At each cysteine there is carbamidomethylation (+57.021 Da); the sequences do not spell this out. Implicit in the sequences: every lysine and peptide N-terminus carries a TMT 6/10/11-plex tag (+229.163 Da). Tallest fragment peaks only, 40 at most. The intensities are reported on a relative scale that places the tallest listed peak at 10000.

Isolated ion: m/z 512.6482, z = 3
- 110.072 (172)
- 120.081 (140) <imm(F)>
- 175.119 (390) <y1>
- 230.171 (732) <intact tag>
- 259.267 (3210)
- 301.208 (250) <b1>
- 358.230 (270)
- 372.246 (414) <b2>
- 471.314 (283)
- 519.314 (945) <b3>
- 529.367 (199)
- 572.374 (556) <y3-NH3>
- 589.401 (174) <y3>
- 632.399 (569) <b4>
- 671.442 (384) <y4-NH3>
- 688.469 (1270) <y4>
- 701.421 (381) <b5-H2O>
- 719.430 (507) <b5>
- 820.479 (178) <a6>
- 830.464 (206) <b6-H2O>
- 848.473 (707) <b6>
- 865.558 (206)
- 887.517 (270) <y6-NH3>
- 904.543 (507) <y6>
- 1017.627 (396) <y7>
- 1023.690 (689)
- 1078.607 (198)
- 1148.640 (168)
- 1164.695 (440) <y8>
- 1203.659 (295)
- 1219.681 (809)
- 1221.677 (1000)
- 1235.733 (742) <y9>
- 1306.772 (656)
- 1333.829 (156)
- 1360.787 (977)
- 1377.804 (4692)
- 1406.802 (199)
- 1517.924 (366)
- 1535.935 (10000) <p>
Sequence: AAFLSEVGKR
Conf.: 99%
PTMs: only the fixed ones
Monoisotopic mass: 1534.9237 Da
Share of listed intensity explained: 58%
Protein: Vegetative catalase (katA, P26901)
Order taken from the database: G8-K9

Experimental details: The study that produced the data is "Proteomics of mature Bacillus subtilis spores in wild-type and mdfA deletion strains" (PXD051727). The specimen is from Bacillus subtilis PY79. Experimental condition: strain: PY79; material: mature spores; extract: high pH reversed-phase peptide fraction; fraction: 7. Proteolytic enzyme: trypsin. Instrument = Orbitrap Fusion.